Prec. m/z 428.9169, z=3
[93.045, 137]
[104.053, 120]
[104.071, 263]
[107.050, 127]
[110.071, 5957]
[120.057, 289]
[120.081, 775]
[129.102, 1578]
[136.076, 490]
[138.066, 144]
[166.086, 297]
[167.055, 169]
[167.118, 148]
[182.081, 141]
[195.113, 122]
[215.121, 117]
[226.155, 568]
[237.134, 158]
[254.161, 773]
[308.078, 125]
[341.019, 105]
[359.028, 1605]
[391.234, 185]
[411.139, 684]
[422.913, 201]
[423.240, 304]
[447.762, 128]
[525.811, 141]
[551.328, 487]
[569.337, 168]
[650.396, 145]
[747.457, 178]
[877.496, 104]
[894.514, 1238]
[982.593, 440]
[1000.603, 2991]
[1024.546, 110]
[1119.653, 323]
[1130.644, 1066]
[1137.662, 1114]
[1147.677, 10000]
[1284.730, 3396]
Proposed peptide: HPRPFVKTRF
Estimated confidence: 99%
Mods: none; Elemental formula: C61H93N19O12; Calculated mass: 1283.7251 Da; Matched intensity: 67%; Protein match: Selenoprotein N (SELENON, Q9NZV5); Protein positions: 260-269; Organism: Homo sapiens; Measured neutral mass: 1283.729 Da; Residues the ladder does not order: P4-F5, K7-R9
Fragment ions:
  1147.677 y9+
  110.071 H immonium
  1284.730 p+
  894.514 y7+
  1130.644 y9-NH3+
  120.081 F immonium
  254.161 int PR
  551.328 y4+
  1119.653 b9+
  166.086 y1+
  422.913 p-H2O+++
  650.396 y5+
  525.811 y8++
  447.762 y7++
  877.496 y7-NH3+

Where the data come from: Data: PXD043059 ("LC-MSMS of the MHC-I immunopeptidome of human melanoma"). The origin of the sample is Homo sapiens. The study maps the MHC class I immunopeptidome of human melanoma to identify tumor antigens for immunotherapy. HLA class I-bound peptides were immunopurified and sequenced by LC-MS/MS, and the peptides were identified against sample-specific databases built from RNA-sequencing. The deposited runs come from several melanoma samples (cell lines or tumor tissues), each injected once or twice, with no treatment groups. Sample conditions: extract: MHC class I immunoprecipitated peptides. The workflow contained no protease digestion step. MS/MS acquired on orbitrap.